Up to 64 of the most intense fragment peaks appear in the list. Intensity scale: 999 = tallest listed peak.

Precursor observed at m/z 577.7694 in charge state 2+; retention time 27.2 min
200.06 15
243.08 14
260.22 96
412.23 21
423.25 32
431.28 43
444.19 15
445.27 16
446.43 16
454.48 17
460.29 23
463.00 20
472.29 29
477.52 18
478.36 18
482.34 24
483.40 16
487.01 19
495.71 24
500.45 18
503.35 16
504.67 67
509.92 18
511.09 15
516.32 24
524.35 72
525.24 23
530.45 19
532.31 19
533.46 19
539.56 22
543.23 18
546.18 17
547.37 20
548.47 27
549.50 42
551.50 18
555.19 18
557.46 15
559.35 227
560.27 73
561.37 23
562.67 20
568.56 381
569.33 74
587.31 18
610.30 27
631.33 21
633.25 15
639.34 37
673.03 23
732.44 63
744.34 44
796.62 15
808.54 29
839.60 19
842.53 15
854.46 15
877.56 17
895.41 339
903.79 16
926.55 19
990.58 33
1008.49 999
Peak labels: y2 = 260.22; y3 = 423.25; y4 = 524.35; y5 = 639.34; b5 = 516.32; b6 = 631.33; b7 = 732.44; b8 = 895.41; b9 = 1008.49; b9-H2O = 990.58; prec-H2O²⁺ = 568.56; y4 isotope = 525.24
Possible peptides: {"KGDSQDTYLQ": "99%"}
Calculated mass: 1153.5251 Da
Explained intensity: 60%
Bonds covered: 5 of 9
Neutral mass: 1153.524 Da
Termini: one end was not made by the enzyme
Order not fixed by the main ion series: K1-Q5

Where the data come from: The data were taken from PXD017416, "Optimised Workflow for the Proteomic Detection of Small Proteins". The sample was obtained from Bacillus subtilis subsp. subtilis str. 168. Conditions of this sample: strain: 168 trp+; material: cells; extract: trypsin digest; method: LTQ Orbitrap Elite, CID. Proteins were digested with trypsin. MS/MS fragmentation: CID. Fragment m/z values are accurate only to about 0.5.